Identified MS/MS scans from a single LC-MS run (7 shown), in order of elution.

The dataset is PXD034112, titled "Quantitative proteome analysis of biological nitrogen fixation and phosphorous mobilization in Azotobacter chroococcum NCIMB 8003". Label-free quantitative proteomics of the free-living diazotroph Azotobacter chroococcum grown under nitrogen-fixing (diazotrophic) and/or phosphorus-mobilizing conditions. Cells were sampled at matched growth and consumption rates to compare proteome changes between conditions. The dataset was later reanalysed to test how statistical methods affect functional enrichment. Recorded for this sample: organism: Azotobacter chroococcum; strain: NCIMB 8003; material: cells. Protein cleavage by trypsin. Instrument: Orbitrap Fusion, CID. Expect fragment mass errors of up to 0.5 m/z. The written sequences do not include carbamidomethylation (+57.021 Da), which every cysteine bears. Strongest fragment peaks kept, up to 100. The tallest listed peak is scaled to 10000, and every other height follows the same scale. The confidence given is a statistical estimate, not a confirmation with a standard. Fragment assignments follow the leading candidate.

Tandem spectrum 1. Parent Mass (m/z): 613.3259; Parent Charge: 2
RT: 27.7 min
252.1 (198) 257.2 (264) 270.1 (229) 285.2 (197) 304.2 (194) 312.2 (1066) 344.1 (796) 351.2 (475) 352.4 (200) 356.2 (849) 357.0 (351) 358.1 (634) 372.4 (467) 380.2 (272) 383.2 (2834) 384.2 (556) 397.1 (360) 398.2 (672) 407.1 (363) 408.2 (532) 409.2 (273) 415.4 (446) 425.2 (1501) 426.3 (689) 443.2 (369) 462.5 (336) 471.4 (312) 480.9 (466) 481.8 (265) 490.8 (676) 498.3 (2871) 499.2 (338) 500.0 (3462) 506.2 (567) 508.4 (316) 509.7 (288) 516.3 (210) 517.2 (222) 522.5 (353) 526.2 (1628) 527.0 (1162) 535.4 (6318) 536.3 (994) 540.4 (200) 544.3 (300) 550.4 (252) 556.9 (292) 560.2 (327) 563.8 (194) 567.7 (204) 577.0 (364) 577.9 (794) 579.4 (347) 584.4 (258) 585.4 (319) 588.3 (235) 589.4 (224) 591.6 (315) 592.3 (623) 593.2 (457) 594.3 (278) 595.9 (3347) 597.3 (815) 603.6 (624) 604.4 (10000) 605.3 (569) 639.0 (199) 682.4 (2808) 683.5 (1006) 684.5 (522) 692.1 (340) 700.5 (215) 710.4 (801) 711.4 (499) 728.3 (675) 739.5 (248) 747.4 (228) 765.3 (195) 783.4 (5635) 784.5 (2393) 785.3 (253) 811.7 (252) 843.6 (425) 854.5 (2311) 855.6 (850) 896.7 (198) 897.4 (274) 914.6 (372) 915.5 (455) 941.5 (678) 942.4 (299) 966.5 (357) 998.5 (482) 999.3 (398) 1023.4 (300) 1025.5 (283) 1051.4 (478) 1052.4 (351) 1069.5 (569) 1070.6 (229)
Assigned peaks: y2+ 312.2, y3+ 383.2, y4+ 498.3, y6+ 682.4, y7+ 783.4, y8+ 854.5, y9+ 941.5, y10+ 998.5, y10++ 500.0, y11+ 1069.5, y11++ 535.4, b4+ 285.2, b6+ 443.2, b7+ 544.3, b9+ 728.3, b6-H2O+ 425.2, b8-H2O+ 597.3, b9-H2O+ 710.4, a4+ 257.2, parent-H2O++ 604.4, y3+ iso1 384.2, y4+ iso1 499.2, y6+ iso1 683.5, y7+ iso1 784.5, y8+ iso1 855.6, y9+ iso1 942.4, y11+ iso1 1070.6
Interpretation: GVAGSATALDAHR
Posterior probability: 99%
Modifications: none; Theoretical neutral mass: 1224.6211 Da; Share of listed intensity explained: 60%; Bonds covered: 9 of 12; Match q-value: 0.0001; Order not fixed by the main ion series: G1-V2, A8-L9, H12-R13

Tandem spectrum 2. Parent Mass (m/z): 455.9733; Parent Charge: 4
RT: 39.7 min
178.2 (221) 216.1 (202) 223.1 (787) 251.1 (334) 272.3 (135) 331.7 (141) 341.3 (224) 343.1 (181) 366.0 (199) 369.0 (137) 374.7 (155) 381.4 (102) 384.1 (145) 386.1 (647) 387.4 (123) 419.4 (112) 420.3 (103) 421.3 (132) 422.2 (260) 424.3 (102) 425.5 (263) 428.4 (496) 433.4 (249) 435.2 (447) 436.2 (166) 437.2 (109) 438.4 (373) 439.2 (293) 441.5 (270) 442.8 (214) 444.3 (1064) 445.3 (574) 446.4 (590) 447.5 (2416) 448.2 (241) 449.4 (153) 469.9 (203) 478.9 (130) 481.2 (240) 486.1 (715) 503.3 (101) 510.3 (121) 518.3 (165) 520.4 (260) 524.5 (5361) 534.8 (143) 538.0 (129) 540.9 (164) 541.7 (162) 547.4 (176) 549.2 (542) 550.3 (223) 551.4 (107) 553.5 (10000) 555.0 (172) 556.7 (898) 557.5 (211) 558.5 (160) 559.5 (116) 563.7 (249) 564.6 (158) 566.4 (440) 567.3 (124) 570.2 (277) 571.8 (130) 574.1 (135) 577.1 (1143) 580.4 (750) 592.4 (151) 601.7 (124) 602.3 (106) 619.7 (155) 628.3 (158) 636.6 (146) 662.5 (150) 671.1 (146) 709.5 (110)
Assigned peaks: y3+ 386.1, y4+ 549.2, y10+++ 447.5, y12+++ 524.5, y13+++ 553.5, b2+ 251.1, b4+ 481.2, b9++ 580.4, a2+ 223.1, y4+ iso1 550.3
Interpretation: YSDDWQRAHLYNPR
Posterior probability: 99%
Modifications: none; Theoretical neutral mass: 1819.8390 Da; Share of listed intensity explained: 57%; Bonds covered: 6 of 13; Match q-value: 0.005; Order not fixed by the main ion series: W5-H9, N12-R14

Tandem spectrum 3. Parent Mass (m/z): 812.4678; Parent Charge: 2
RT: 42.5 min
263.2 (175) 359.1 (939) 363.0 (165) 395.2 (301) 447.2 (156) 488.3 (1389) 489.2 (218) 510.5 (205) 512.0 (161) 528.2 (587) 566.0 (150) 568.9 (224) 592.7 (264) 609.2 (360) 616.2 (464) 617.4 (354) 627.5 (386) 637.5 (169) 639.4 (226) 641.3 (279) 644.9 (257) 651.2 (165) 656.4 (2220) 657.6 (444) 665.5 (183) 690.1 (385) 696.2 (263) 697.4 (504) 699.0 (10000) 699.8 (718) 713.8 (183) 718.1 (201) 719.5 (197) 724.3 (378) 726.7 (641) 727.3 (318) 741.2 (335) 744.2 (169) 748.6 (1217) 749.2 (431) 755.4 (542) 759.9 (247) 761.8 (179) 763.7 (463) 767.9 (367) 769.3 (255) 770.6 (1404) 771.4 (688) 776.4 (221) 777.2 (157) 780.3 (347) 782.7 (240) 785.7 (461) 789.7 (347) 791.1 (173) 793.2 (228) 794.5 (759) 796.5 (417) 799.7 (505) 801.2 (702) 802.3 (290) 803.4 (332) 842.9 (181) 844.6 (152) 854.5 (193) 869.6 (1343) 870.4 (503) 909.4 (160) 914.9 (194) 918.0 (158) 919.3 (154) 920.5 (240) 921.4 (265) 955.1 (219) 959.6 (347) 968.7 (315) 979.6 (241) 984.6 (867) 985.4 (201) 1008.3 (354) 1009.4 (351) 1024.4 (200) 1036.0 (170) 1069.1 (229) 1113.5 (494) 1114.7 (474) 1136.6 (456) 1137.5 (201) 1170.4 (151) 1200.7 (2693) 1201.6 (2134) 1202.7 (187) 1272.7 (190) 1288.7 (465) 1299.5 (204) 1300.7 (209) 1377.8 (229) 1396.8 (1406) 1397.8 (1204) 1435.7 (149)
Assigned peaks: y3+ 359.1, y6+ 656.4, y7+ 770.6, y8+ 869.6, y9+ 984.6, y10+ 1113.5, y11+ 1200.7, y13+ 1396.8, y13++ 699.0, y14++ 748.6, b7+ 755.4, b9+ 968.7, y6-NH3+ 639.4, y6+ iso1 657.6, y8+ iso1 870.4, y11+ iso1 1201.6, y13+ iso1 1397.8
Interpretation: KVPVSEDVNPTVIAR
Posterior probability: 99%
Modifications: none; Theoretical neutral mass: 1622.8992 Da; Share of listed intensity explained: 52%; Bonds covered: 9 of 14; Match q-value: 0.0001; Order not fixed by the main ion series: P3-V4, P10-V12, I13-R15

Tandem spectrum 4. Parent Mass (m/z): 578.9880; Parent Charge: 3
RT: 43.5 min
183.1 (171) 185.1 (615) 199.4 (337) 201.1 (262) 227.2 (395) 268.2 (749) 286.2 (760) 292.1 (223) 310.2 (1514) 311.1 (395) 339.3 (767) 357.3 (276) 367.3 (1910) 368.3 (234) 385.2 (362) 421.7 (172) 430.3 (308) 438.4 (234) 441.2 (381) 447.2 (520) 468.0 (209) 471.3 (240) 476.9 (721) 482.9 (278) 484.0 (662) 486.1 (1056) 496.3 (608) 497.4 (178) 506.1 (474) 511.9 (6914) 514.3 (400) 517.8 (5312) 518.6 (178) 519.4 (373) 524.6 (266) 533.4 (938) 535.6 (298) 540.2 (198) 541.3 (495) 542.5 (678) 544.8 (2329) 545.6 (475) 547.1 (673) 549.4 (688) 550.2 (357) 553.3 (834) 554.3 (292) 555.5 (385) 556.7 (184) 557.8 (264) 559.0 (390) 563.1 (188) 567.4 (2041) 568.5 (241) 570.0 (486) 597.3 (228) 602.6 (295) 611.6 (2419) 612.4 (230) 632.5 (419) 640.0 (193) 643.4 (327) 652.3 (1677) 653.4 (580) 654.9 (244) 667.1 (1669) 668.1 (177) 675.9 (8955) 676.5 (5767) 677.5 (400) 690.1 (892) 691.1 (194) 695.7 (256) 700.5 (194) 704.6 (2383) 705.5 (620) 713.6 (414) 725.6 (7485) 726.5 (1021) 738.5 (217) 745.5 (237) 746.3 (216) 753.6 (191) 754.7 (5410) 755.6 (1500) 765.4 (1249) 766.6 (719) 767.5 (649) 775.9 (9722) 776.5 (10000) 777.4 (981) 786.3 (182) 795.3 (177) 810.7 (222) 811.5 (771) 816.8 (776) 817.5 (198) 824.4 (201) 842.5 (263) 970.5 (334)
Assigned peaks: y2+ 310.2, y4+ 553.3, y5+ 652.3, y6+ 765.4, y10++ 611.6, y11++ 675.9, y12++ 725.6, y13++ 775.9, y13+++ 517.8, b2+ 185.1, b3+ 286.2, b4+ 385.2, b5+ 514.3, b6+ 643.4, b8+ 842.5, b9+ 970.5, b9++ 486.1, y11-H2O++ 667.1, b4-H2O+ 367.3, b10-H2O++ 533.4, b13-H2O++ 704.6, b4-H2O+ iso1 368.3, y4+ iso1 554.3, y5+ iso1 653.4, y6+ iso1 766.6
Interpretation: ALTVEEKAQIVNEYK
Posterior probability: 99%
Modifications: none; Theoretical neutral mass: 1733.9200 Da; Share of listed intensity explained: 46%; Bonds covered: 10 of 14; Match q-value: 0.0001; Order not fixed by the main ion series: A1-L2, K7-A8, N12-E13, Y14-K15

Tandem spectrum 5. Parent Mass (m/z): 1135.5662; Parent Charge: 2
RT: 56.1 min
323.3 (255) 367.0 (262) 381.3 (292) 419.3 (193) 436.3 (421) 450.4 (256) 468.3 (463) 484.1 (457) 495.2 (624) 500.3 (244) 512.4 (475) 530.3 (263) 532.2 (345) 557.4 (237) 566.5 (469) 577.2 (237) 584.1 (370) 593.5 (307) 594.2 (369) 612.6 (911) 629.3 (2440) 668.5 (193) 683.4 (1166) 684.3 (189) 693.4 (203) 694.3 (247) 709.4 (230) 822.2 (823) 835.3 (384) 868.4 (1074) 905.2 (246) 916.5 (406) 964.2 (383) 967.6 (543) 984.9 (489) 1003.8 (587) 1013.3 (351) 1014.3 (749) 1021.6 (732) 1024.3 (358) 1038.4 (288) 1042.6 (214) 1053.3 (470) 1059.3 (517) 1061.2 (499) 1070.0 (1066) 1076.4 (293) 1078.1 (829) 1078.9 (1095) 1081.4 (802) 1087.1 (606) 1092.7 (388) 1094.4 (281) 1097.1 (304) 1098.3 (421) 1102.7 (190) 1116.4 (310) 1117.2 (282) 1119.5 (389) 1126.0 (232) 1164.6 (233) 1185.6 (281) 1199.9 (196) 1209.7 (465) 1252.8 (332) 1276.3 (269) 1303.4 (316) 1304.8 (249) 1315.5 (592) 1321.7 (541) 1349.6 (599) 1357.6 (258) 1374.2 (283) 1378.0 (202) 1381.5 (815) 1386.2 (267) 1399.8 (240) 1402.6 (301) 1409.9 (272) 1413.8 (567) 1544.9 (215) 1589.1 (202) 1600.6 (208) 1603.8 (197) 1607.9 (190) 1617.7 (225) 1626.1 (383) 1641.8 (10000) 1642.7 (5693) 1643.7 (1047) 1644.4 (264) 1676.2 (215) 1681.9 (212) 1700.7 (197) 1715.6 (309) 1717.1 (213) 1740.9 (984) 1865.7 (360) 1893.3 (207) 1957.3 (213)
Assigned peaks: y4+ 484.1, y6+ 683.4, y8+ 868.4, y9+ 967.6, y11+ 1209.7, y13+ 1381.5, y15+ 1641.8, y16+ 1740.9, b5+ 530.3, b6+ 629.3, b13+ 1402.6, b5-H2O+ 512.4, b6-NH3+ 612.6, b7-NH3+ 709.4, y6+ iso1 684.3, y15+ iso1 1642.7
Interpretation: SQVTNVPYGDLEVGQQASYSK
Posterior probability: 99%
Modifications: none; Theoretical neutral mass: 2269.0863 Da; Share of listed intensity explained: 45%; Bonds covered: 8 of 20; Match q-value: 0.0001; Order not fixed by the main ion series: S1-N5, P7-Y8, G9-D10, L11-E12, G14-Q15, Q16-A17, S18-K21

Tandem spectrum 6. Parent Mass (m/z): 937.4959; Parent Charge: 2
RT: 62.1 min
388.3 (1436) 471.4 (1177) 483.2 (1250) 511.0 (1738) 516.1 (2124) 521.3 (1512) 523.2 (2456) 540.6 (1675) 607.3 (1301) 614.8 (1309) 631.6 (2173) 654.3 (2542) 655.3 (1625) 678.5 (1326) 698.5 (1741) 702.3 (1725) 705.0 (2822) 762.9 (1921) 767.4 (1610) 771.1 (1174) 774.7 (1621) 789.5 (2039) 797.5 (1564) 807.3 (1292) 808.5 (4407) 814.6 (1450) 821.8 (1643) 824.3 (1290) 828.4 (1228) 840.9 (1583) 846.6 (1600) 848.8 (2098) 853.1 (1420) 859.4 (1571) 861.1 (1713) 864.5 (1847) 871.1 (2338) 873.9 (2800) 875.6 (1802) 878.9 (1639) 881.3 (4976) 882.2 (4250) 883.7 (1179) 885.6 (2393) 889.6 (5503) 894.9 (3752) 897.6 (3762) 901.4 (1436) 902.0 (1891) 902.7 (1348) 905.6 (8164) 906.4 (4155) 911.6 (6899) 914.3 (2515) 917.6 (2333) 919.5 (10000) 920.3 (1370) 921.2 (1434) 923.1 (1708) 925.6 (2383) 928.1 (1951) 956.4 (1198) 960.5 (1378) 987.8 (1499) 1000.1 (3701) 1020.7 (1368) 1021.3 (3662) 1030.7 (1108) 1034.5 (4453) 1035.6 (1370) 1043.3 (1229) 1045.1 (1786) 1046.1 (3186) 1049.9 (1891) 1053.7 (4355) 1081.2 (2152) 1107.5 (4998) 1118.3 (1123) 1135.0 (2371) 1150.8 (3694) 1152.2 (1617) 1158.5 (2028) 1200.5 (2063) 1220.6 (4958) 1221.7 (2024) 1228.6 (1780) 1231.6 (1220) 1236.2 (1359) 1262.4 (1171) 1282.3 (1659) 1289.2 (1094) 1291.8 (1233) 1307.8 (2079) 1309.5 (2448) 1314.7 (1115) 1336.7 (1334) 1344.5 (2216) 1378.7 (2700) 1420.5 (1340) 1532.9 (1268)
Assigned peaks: y3+ 388.3, y7+ 905.6, y8++ 511.0, y9+ 1107.5, y10+ 1220.6, y11+ 1291.8, y12+ 1378.7, y16++ 881.3, b7+ 654.3, b8+ 767.4, y7+ iso1 906.4, y10+ iso1 1221.7
Interpretation: LPEGVSALSDEQLM[Oxidation]QLK
Posterior probability: 90%
Modifications: oxidation on M14; Theoretical neutral mass: 1872.9503 Da; Share of listed intensity explained: 18%; Bonds covered: 8 of 16; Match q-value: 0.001; Order not fixed by the main ion series: P2-V5, E11-M14, Q15-K17

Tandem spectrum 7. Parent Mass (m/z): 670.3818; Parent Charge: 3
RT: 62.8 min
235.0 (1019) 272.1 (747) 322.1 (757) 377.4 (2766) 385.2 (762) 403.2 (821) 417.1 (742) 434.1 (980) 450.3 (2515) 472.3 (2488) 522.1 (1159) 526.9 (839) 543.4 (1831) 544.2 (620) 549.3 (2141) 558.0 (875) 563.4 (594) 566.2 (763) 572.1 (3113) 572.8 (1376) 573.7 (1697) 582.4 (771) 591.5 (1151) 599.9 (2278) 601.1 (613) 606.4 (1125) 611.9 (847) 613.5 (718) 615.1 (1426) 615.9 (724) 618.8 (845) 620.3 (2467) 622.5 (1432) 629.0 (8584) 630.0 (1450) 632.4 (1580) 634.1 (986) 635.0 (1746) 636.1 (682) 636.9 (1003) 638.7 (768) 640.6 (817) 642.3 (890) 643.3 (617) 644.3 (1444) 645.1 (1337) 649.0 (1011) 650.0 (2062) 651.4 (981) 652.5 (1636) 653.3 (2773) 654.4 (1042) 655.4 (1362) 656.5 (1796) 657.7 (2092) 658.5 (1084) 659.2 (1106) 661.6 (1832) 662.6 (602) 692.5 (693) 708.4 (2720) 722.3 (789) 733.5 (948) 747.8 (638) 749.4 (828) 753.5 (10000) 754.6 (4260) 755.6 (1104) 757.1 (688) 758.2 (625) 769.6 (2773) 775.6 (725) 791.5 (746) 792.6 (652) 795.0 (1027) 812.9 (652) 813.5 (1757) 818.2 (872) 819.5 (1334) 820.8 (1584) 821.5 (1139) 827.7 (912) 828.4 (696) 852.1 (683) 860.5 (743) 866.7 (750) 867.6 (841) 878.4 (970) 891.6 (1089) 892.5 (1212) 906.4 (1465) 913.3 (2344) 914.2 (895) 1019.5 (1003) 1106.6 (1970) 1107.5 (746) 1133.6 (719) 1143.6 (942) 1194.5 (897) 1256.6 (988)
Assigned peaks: y3+ 385.2, y4+ 472.3, y6+ 656.5, y7+ 753.5, y7++ 377.4, y8+ 866.7, y10++ 526.9, y11++ 591.5, y17++ 913.3, b8+ 828.4, b11+ 1143.6, b11++ 572.1, b12+ 1256.6, b12++ 629.0, b15++ 769.6, y11-H2O++ 582.4, b11-H2O++ 563.4, b17-H2O++ 860.5, y5+ or b5+ 543.4, y7+ iso1 754.6
Interpretation: LADRSATLEGELPLASLPR
Posterior probability: 99%
Modifications: none; Theoretical neutral mass: 2008.0953 Da; Share of listed intensity explained: 34%; Bonds covered: 8 of 18; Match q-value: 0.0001; Order not fixed by the main ion series: L1-A2, D3-L8, G10-E11, L14-A15, L17-R19